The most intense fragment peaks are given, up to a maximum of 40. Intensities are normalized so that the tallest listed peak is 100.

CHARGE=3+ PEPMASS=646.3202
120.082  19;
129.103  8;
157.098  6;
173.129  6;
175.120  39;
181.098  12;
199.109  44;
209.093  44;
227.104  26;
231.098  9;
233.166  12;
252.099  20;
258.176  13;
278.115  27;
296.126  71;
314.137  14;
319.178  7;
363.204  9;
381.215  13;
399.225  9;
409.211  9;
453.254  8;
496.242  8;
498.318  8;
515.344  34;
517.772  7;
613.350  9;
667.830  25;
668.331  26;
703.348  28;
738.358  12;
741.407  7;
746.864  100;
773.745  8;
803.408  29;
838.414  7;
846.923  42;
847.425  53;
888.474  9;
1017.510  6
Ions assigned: 120.082 is F immonium; 175.120 is y1; 227.104 is b2-18; 258.176 is y4^2+; 314.137 is b3-18; 453.254 is y7^2+; 498.318 is y4-17; 515.344 is y4; 517.772 is y8^2+; 613.350 is y5-17; 667.830 is y11^2+; 668.331 is y11^2+ iso1; 703.348 is y12^2+; 738.358 is y13-17^2+; 741.407 is y6-17; 746.864 is y13^2+; 803.408 is y14^2+; 838.414 is y15-17^2+; 846.923 is y15^2+; 847.425 is y15^2+ iso1; 888.474 is y7-17; 1017.510 is y8-17
Best candidate: [+42.0106]-TTSISAGNEEFQDAIRR
Confidence in the match: almost certain
Formula: C80H129N25O31 | Error: +5.2 ppm | Explained intensity: 62% | Protein match: Centrosomal protein of 76 kDa (CEP76, Q8TAP6) | Observed mass: 1935.939 Da

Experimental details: Species of origin: Homo sapiens. Protein cleavage by trypsin. Method used for fragmentation: HCD.